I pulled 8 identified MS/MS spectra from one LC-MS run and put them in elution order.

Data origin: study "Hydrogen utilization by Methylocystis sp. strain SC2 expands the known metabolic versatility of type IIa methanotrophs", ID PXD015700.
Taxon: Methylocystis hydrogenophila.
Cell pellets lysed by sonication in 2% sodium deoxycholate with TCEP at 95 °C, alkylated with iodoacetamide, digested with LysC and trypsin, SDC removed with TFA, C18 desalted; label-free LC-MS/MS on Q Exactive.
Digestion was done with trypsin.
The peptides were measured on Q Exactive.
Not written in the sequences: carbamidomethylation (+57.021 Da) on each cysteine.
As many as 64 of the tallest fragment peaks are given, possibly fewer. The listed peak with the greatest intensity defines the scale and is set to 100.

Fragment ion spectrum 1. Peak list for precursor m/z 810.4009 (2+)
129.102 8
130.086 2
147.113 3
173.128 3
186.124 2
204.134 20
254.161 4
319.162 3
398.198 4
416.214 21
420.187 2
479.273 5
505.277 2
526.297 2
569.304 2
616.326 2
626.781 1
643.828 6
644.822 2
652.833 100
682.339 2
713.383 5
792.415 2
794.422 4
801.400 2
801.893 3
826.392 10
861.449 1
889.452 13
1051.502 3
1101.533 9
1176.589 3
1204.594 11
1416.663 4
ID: SLDPRPQPPSEPDGK
Conf.: 0.99
Calculated mass: 1618.7951 Da
Order taken from the database: S1-D3, P4-R5, P6-Q7, P8-E11
What each peak is: y1-H2O (129.102), y1-NH3 (130.086), y1 (147.113), a2 (173.128), y2-H2O (186.124), y2 (204.134), internal PR (254.161), y3 (319.162), y4 (416.214), internal PRPQ (479.273), b5 (569.304), y12-H2O²⁺ (643.828), y12²⁺ (652.833), b7 (794.422), p-H2O²⁺ (801.400), p-NH3²⁺ (801.893), y8 (826.392), y10 (1051.502), b11 (1204.594), b13 (1416.663)

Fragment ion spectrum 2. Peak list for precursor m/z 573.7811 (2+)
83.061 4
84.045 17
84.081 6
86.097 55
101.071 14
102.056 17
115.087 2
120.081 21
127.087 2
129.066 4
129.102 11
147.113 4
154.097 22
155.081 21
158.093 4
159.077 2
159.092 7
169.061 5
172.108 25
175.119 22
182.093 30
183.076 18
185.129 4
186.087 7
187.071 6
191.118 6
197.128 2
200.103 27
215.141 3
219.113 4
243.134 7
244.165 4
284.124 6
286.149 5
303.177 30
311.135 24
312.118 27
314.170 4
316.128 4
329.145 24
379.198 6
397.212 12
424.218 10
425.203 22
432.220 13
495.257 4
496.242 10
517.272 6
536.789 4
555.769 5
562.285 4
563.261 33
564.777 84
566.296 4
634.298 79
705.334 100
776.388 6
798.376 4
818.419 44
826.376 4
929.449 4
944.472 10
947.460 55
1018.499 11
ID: QAELAAMEQR
Conf.: 0.99
Calculated mass: 1145.5499 Da
Order taken from the database: none
What each peak is: imm E-H2O (84.045), imm L/I (86.097), a1 (101.071), imm E (102.056), y1-NH3 (158.093), a2 (172.108), y1 (175.119), b2-H2O (182.093), b2-NH3 (183.076), internal LA (185.129), b2 (200.103), internal EL-CO (215.141), internal EL (243.134), y2-NH3 (286.149), y2 (303.177), b3-H2O (311.135), b3-NH3 (312.118), internal AEL (314.170), b3 (329.145), b4-H2O (424.218), b4-NH3 (425.203), y3 (432.220), b5-H2O (495.257), b5-NH3 (496.242), y4 (563.261), p-H2O²⁺ (564.777), b6-H2O (566.296), y5 (634.298), y6 (705.334), y7 (818.419), b8-H2O (826.376), y8-H2O (929.449), y8 (947.460), y9 (1018.499)

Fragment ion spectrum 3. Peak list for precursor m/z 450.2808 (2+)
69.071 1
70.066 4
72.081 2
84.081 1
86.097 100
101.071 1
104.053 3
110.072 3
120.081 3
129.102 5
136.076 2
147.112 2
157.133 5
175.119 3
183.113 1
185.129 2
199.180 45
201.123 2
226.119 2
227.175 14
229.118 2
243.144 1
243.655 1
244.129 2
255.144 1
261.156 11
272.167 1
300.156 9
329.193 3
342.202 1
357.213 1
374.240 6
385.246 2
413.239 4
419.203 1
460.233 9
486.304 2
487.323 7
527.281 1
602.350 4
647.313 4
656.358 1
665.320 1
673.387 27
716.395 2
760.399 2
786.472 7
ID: LLADILNK
Conf.: 0.99
Calculated mass: 898.5488 Da
Order taken from the database: none
What each peak is: imm K-NH3 (84.081), imm L/I (86.097), y1-H2O (129.102), y1 (147.112), internal LA-CO (157.133), internal LA (185.129), a2 (199.180), internal DI-CO (201.123), b2 (227.175), internal DI (229.118), y2-H2O (243.144), y2-NH3 (244.129), y2 (261.156), internal LAD (300.156), internal DIL (342.202), y3-NH3 (357.213), y3 (374.240), a4 (385.246), b4 (413.239), y4 (487.323), y5 (602.350), y6-NH3 (656.358), y6 (673.387), y7 (786.472)

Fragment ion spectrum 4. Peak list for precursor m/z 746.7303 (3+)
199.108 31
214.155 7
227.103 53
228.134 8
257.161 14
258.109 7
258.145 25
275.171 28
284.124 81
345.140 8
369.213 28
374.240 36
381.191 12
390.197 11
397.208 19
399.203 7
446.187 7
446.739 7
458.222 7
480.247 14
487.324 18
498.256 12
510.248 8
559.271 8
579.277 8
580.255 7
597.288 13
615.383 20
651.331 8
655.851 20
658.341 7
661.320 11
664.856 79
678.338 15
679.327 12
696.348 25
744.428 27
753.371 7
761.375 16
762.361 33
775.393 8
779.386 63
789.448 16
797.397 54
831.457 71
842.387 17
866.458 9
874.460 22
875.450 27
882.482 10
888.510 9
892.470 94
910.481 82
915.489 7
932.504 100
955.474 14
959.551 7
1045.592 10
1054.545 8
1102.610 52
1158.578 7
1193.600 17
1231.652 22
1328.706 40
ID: QIMHSVTIPEGLTSEQIVQK
Conf.: 0.99
Calculated mass: 2237.1726 Da
Order taken from the database: Q1-H4, S5-V6, Q19-K20
What each peak is: internal PE-CO (199.108), a2 (214.155), internal PE (227.103), internal VQ (228.134), y2-H2O (257.161), internal EQ (258.109), y2-NH3 (258.145), y2 (275.171), internal PEG (284.124), internal SEQ (345.140), y3 (374.240), b7-H2O²⁺ (390.197), internal IPEG (397.208), b7²⁺ (399.203), internal TSEQ (446.187), b8-H2O²⁺ (446.739), internal SEQI (458.222), y4 (487.324), internal PEGLT (498.256), b4 (510.248), b5-NH3 (580.255), y5 (615.383), y12-H2O²⁺ (655.851), y12²⁺ (664.856), b6-H2O (678.338), b6-NH3 (679.327), b6 (696.348), y6 (744.428), b7-H2O (779.386), b7 (797.397), y7 (831.457), a8 (882.482), b8-H2O (892.470), b8 (910.481), y8 (932.504), y9 (1045.592), y10 (1102.610), b11 (1193.600), y11 (1231.652), y12 (1328.706)

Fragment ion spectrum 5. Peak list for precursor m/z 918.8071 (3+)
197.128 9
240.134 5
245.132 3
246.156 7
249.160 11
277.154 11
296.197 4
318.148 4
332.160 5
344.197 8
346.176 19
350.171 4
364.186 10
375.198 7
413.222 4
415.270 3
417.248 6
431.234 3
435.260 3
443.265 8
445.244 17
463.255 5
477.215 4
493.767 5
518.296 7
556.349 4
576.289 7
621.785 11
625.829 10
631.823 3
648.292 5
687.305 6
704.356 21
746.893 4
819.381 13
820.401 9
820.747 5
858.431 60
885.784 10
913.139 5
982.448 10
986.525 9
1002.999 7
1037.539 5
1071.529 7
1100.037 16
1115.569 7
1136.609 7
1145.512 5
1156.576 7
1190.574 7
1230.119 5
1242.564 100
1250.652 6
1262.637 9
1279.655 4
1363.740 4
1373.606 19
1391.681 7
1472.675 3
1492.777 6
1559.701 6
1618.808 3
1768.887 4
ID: VPVFIGHSEAVNIEFEKPISADEAR
Conf.: 0.99
Calculated mass: 2753.4024 Da
Order taken from the database: S8-A10, P18-I19, S20-D22, A24-R25
What each peak is: b2 (197.128), y2 (246.156), b3 (296.197), internal PVF (344.197), y3 (375.198), a4 (415.270), internal VFIG (417.248), b4 (443.265), y9²⁺ (493.767), b5 (556.349), b12²⁺ (625.829), y11²⁺ (631.823), y6 (648.292), b14²⁺ (746.893), y8 (858.431), y24³⁺ (885.784), p-NH3³⁺ (913.139), y9 (986.525), y18²⁺ (1002.999), b10 (1037.539), y19²⁺ (1071.529), y20²⁺ (1100.037), y10 (1115.569), b11 (1136.609), y21²⁺ (1156.576), y22²⁺ (1230.119), b12 (1250.652), y11 (1262.637), y23²⁺ (1279.655), b13 (1363.740), y12 (1391.681), b14 (1492.777), y14 (1618.808), b16 (1768.887)

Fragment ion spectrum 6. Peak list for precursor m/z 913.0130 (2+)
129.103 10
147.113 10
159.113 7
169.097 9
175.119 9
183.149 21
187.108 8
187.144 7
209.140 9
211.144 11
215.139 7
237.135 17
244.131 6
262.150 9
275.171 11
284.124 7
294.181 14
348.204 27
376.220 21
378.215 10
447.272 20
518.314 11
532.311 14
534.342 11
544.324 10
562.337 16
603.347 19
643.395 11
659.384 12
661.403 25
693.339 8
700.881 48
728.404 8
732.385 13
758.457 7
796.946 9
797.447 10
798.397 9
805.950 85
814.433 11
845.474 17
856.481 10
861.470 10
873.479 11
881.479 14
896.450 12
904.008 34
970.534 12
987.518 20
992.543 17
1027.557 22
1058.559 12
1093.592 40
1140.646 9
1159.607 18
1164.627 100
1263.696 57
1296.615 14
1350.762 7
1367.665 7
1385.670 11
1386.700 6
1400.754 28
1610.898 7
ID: LTPLHVATFIEAGVTGAK
Conf.: 0.99
Calculated mass: 1824.0145 Da
Order taken from the database: P3-L4, G13-V14, G16-A17
What each peak is: y1-H2O (129.103), y1 (147.113), internal PL-CO (183.149), a2 (187.144), internal HV-CO (209.140), internal PL (211.144), b2 (215.139), internal HV (237.135), y3 (275.171), b3-H2O (294.181), internal PLH (348.204), y4 (376.220), internal PLHV (447.272), y6 (532.311), a5 (534.342), b5-H2O (544.324), b5 (562.337), y7 (603.347), b6-H2O (643.395), b6 (661.403), y14²⁺ (700.881), y8 (732.385), y16-H2O²⁺ (796.946), y16-H2O²⁺ isotope (797.447), y16²⁺ (805.950), y9 (845.474), y17²⁺ (856.481), p-H2O²⁺ (904.008), y10 (992.543), y11 (1093.592), y12 (1164.627), y13 (1263.696), y14 (1400.754), y16 (1610.898)

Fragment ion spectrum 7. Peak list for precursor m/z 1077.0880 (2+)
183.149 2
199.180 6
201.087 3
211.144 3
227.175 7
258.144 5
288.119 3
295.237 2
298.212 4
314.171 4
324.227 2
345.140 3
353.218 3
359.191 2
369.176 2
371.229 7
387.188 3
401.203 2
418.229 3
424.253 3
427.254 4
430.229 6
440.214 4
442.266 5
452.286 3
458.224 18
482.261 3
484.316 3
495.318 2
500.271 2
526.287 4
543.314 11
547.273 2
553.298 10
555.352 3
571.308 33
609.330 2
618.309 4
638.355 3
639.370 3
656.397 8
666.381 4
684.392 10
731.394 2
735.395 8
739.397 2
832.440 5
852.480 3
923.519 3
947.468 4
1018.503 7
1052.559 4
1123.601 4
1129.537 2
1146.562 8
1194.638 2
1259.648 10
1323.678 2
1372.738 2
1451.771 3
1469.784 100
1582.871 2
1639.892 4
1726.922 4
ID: IIAESGIPIIQADTLAEAAEK
Conf.: 0.99
Calculated mass: 2152.1627 Da
Order taken from the database: A18-K21
What each peak is: internal IP-CO (183.149), a2 (199.180), internal AE (201.087), internal IP (211.144), b2 (227.175), y2-H2O (258.144), internal AES (288.119), b3 (298.212), internal IAE (314.171), internal IPI (324.227), internal AESG (345.140), internal ESGI (387.188), y4-NH3 (401.203), y4 (418.229), b4 (427.254), internal PIIQ (452.286), a6 (543.314), y5 (547.273), b6-H2O (553.298), b6 (571.308), y6 (618.309), a7 (656.397), b7-H2O (666.381), b7 (684.392), y7 (731.394), y14²⁺ (735.395), y8 (832.440), y9 (947.468), y10 (1018.503), y11-NH3 (1129.537), y11 (1146.562), y12 (1259.648), y13 (1372.738), y14-H2O (1451.771), y14 (1469.784), y15 (1582.871), y16 (1639.892), y17 (1726.922)

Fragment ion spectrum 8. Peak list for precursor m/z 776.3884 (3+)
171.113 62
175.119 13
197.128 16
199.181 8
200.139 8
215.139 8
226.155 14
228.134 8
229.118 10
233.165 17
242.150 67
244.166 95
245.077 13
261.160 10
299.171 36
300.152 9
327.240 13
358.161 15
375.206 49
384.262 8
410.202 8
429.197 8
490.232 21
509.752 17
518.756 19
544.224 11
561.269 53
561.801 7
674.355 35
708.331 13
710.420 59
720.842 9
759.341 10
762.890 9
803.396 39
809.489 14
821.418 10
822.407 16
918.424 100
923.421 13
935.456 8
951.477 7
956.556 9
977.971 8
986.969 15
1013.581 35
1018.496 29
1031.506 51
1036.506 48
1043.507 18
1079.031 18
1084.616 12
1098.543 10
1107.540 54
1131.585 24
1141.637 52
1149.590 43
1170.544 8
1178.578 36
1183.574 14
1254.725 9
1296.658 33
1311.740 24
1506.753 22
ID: IGALEEAHGGTLFLDEIADMPK
Conf.: 0.99
Calculated mass: 2326.1515 Da
Order taken from the database: E5-A7, P21-K22
What each peak is: b2 (171.113), internal TL-H2O (197.128), internal TL (215.139), y2-H2O (226.155), internal LD (229.118), internal LF-CO (233.165), b3 (242.150), y2 (244.166), internal DE (245.077), internal LF (261.160), internal LDE (358.161), y3 (375.206), internal DEIA (429.197), y4 (490.232), b11-H2O²⁺ (509.752), b11²⁺ (518.756), y5 (561.269), y6 (674.355), b15²⁺ (762.890), y7 (803.396), b8 (821.418), y15²⁺ (822.407), y8 (918.424), b10 (935.456), y18-H2O²⁺ (977.971), y18²⁺ (986.969), b11-H2O (1018.496), y9 (1031.506), b11 (1036.506), y19²⁺ (1043.507), y20²⁺ (1079.031), y21-H2O²⁺ (1098.543), y21²⁺ (1107.540), b12-H2O (1131.585), b12 (1149.590), y10 (1178.578), b13 (1296.658), y14 (1506.753)
Likely co-fragmented peptide: IQGIGAGFVPPILDR (2+, m/z 776.95): y1 (175.119), b3 (299.171), y6 (710.420), y7 (809.489), y8 (956.556), y9 (1013.581), y10 (1084.616), y11 (1141.637), y12 (1254.725), y13 (1311.740)